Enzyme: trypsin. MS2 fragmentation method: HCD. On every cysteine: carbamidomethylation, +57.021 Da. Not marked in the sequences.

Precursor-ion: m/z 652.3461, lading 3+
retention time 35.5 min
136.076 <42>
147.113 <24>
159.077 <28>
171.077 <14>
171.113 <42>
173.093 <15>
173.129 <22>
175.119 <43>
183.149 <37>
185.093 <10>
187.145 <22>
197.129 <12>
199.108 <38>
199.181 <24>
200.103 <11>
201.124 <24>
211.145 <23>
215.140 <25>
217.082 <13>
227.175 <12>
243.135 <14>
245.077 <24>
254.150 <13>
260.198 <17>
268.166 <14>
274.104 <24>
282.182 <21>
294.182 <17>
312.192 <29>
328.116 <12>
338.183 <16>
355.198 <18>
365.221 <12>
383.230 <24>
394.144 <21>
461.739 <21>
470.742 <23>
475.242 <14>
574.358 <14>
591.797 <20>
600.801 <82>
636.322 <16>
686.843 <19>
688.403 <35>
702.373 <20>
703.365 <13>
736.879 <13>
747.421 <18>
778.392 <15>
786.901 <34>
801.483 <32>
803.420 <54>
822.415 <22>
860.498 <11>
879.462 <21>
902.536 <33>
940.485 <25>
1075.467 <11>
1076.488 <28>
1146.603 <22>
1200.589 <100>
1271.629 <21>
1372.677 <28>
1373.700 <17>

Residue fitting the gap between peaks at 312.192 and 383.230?
The two peaks differ by 71.038; this matches alanine (A), residue mass 71.037.

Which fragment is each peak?
y9 (1200.589), y9^2+ (600.801), y6 (803.420), y1 (175.119), a2 (171.113), immonium Y (136.076), b2 (199.108), int. PL-28 (183.149), y13^2+ (786.901), b3 (312.192), y11 (1372.677), y7 (940.485), int. TV (201.124), b4 (383.230), y7^2+ (470.742), int. PL (211.145), y14^2+ (822.415), int. TV-28 (173.129), int. PLA (282.182), y7-18^2+ (461.739), y10 (1271.629), y5 (702.373), y9-18^2+ (591.797), y11^2+ (686.843), b3-18 (294.182), y2 (338.183), y10^2+ (636.322), int. AT (173.093), y13-17^2+ (778.392), y3 (475.242), b4-18 (365.221)

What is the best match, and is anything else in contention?
TPLATVTAPYHTNIHYR - 99%
Probably mixed in: SADETLNSNLLK (2+), giving y1 (147.113), b2 (159.077), y2 (260.198), b3 (274.104), y5 (574.358), y6 (688.403), y7 (801.483), y8 (902.536), y10 (1146.603)